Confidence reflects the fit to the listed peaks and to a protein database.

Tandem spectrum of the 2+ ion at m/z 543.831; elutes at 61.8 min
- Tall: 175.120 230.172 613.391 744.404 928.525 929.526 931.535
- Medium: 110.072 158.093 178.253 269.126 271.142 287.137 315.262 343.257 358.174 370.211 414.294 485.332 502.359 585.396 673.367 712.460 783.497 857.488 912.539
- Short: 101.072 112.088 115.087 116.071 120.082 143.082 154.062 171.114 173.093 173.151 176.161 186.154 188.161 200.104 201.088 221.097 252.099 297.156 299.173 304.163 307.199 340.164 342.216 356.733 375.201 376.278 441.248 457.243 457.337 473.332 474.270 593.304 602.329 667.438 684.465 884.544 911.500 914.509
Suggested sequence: (+229.16)-IAAQVAER
Confidence: secure
Lower-ranked matches: nothing close
Mods: a TMT 6/10/11-plex tag on the N-terminus
Elemental formula: C44[13C]4H84N13[15N]O14
Theoretical neutral mass: 1085.6396 Da
Explained intensity: 65%
Backbone bonds with an ion: 7 of 7
From protein: Rubrerythrin (Dhaf_2235, B8FSQ7)
Taxon: Desulfitobacterium hafniense
Neutral mass: 1085.647 Da
Order not shown by the fragments: none
Peak labels:
613.391 → b4
230.172 → tag ion
175.120 → y1
744.404 → y7
485.332 → b3
712.460 → b5
343.257 → b1
414.294 → b2
315.262 → a1
783.497 → b6
673.367 → y6
271.142 → internal AAQ
158.093 → y1-NH3
585.396 → a4
358.174 → y3-NH3
287.137 → y2-NH3
912.539 → b7
370.211 → internal AAQV
201.088 → internal AE
684.465 → a5
375.201 → y3
101.072 → immonium Q
200.104 → internal AQ
474.270 → y4
304.163 → y2
299.173 → internal AQV
112.088 → immonium R-NH3
602.329 → y5
457.337 → a3
173.093 → internal AE-CO
115.087 → internal AA-CO
884.544 → a7
457.243 → y4-NH3
171.114 → internal VA
143.082 → internal AA

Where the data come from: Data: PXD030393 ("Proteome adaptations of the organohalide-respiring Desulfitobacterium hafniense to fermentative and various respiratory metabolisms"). Species: Desulfitobacterium hafniense DCB-2. Recorded for this sample: strain: DCB-2; material: cells; extract: OFF-Gel peptide fraction; fraction: 09. The protein sample was treated with trypsin for digestion. Instrument: Orbitrap Fusion Lumos (fragmentation by HCD).